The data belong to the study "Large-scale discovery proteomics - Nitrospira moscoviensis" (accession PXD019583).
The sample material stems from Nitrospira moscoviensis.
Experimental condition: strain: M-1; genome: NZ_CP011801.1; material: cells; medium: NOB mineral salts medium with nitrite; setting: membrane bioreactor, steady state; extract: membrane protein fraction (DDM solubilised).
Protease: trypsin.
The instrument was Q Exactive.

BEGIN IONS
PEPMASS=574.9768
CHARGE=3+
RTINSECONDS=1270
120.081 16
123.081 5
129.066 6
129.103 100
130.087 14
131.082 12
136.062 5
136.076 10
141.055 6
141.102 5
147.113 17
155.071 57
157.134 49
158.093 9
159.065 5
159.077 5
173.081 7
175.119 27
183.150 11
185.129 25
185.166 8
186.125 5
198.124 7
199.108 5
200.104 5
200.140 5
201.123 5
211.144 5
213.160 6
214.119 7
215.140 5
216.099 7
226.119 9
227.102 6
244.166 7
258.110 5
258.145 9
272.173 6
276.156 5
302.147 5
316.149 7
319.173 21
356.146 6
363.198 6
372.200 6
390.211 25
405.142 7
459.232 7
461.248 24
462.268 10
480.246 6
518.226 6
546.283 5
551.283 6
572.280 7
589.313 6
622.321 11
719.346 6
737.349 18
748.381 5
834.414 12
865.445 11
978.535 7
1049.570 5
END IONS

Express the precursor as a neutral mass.
1721.909 Da [(m/z − 1.00728) × 3].

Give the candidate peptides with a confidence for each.
KVLSDMAIKDAAGFEK - 99%

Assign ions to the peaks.
imm F	120.081
y(1)-H2O+	129.103
y(1)-NH3+	130.087
y(1)+	147.113
b(2)-NH3+	211.144
y(2)-H2O+	258.145
y(2)+	276.156
y(4)+	480.246
y(5)+	551.283
y(6)+	622.321
y(7)-H2O+	719.346
y(7)+	737.349
y(14)++	748.381
y(8)+	865.445
y(9)+	978.535
y(10)+	1049.570

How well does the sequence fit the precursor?
By calculation the m/z is 574.9747, which means an error of +3.7 ppm.

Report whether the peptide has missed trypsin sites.
The number of missed sites is 2: after K1 and K9.

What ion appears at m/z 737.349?
mz=737.349; ion=y(7)+; description=the last 7 residues (DAAGFEK), charge 1+

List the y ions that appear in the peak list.
y1, y2, y4, y5, y6, y7, y8, y9, y10 and y14.